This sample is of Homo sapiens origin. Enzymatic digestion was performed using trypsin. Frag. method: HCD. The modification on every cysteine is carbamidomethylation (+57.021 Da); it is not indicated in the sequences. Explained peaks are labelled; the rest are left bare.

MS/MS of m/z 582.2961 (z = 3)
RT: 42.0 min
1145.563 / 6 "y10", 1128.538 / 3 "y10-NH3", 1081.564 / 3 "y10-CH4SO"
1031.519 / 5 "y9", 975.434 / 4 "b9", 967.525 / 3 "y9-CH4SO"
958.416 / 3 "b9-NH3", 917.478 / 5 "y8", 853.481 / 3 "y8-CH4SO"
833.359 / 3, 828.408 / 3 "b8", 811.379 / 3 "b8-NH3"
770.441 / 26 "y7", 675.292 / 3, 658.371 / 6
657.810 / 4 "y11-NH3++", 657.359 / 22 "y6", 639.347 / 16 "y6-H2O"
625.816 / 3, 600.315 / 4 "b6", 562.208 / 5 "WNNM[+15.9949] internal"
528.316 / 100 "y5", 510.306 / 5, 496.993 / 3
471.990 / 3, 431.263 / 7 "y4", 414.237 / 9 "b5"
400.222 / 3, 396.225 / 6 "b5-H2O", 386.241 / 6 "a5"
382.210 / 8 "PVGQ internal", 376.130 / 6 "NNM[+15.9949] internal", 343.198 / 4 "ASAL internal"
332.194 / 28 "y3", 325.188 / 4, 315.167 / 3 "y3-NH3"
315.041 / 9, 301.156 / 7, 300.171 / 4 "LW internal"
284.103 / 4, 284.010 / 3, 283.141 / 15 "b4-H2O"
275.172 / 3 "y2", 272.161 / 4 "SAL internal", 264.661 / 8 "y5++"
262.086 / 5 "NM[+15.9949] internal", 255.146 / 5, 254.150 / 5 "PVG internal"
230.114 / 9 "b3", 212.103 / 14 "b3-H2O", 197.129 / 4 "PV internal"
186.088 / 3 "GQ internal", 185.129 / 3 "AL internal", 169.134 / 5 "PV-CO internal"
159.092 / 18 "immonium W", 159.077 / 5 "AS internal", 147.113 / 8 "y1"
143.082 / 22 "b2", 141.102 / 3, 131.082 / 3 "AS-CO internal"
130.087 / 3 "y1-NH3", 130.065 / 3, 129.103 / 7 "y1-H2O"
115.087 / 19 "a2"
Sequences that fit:
- AASALWNNM[+15.9949]LEPVGQK - confident, 99%
Modifications: oxidation on M9; Mass error: +2.9 ppm; Intensity explained: 88%; Precursor neutral mass: 1743.866 Da